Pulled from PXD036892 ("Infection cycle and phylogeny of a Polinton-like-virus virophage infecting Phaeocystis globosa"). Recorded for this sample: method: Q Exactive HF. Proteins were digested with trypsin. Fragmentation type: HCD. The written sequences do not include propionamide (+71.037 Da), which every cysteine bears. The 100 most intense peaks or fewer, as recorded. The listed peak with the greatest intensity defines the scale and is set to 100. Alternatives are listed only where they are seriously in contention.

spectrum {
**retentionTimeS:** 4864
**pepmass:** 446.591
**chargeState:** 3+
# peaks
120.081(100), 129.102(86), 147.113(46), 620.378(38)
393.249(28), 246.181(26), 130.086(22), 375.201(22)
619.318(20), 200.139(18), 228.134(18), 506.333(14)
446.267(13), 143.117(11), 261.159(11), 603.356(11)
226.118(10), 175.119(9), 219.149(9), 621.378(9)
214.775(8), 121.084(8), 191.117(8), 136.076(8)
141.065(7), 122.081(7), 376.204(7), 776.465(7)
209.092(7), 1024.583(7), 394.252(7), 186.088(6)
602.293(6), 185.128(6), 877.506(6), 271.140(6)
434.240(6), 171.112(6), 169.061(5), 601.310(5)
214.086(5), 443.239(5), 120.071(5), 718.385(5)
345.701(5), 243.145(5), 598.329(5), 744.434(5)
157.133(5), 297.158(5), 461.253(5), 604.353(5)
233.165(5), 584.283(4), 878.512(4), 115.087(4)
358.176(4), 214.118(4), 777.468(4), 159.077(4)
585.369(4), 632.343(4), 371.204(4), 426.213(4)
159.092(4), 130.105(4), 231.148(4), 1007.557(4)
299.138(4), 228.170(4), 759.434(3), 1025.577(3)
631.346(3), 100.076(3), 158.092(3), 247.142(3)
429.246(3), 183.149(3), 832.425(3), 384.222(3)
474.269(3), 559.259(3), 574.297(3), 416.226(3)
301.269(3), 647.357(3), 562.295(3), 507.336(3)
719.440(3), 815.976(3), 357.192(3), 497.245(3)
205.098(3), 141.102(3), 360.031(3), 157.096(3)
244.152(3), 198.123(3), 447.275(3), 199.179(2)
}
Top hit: ANKFTGVNLFVK (0.99)
Modifications: none
Elemental formula: C63H100N16O16
Monoisotopic mass: 1336.7503 Da
Intensity explained: 74%
Measured neutral mass: 1336.751 Da
Order not shown by the fragments: A1-N2
Ion assignments: imm. F = 120.08 | imm. F+i = 121.08 | y1-18 = 129.10 | y1-17 = 130.09 | y1-18+i = 130.11 | internal-TG-18 = 141.07 | y1 = 147.11 | internal-GV = 157.10 | a2 = 158.09 | internal-TG = 159.08 | b2-17 = 169.06 | b2 = 186.09 | internal-NL-28 = 200.14 | internal-VN = 214.12 | internal-FV-28 = 219.15 | internal-NL = 228.13 | y2-18 = 228.17 | internal-LF-28 = 233.17 | internal-NK = 243.15 | y2 = 246.18 | internal-FV = 247.14 | internal-LF = 261.16 | internal-GVN = 271.14 | b3-17 = 297.16 | internal-NLF = 375.20 | internal-NLF+i = 376.20 | internal-GVNL = 384.22 | y3 = 393.25 | y3+i = 394.25 | internal-KFTG = 434.24 | b4-18 = 443.24 | b4 = 461.25 | internal-VNLF = 474.27 | y4 = 506.33 | y4+i = 507.34 | b5 = 562.30 | b6-18 = 601.31 | b6-17 = 602.29 | y5-17 = 603.36 | b6 = 619.32 | y5 = 620.38 | y5+i = 621.38 | b7 = 718.39 | y6 = 719.44 | y7-17 = 759.43 | y7 = 776.47 | y7+i = 777.47 | b8 = 832.43 | y8 = 877.51 | y8+i = 878.51 | y9-17 = 1007.56 | y9 = 1024.58